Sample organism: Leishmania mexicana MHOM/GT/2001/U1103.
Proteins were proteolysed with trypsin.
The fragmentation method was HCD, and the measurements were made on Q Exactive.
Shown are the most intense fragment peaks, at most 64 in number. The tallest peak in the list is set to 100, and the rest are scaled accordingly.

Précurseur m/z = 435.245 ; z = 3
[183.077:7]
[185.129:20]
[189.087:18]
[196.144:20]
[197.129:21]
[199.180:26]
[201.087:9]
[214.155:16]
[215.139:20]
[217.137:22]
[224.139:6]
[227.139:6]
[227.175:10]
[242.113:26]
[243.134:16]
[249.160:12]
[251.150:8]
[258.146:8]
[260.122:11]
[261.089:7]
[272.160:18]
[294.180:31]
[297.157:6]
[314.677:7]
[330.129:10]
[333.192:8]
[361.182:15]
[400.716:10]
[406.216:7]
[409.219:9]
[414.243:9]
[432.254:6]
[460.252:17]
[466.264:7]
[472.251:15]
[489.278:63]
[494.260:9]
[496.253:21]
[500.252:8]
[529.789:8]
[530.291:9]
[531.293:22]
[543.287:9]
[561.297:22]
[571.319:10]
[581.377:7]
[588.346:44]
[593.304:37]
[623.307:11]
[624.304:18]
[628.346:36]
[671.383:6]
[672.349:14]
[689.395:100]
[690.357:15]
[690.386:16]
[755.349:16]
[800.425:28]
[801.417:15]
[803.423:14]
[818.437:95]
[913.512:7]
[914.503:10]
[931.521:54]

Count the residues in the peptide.
The peptide has 12 residues.

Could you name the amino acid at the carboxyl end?
K = lysine.

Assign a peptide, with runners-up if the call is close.
TSALLETVGREK
Conf.: 0.99

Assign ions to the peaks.
185.129: AL internal
189.087: b2
199.180: LL-CO internal
215.139: LE-CO internal
227.175: LL internal
242.113: b3-H2O
243.134: LE internal
258.146: y2-H2O
260.122: b3
272.160: SAL internal
400.716: y7-H2O^2
414.243: y3-H2O
432.254: y3
466.264: y8^2
472.251: y4-NH3
489.278: y4
571.319: y5-NH3
588.346: y5
671.383: y6-H2O
689.395: y6
800.425: y7-H2O
801.417: y7-NH3
818.437: y7
913.512: y8-H2O
914.503: y8-NH3
931.521: y8

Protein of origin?
Dynein heavy chain (LMXM_13_1650, E9API9), residues 3180 to 3191.

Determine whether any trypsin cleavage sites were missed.
1 left uncut: after R10.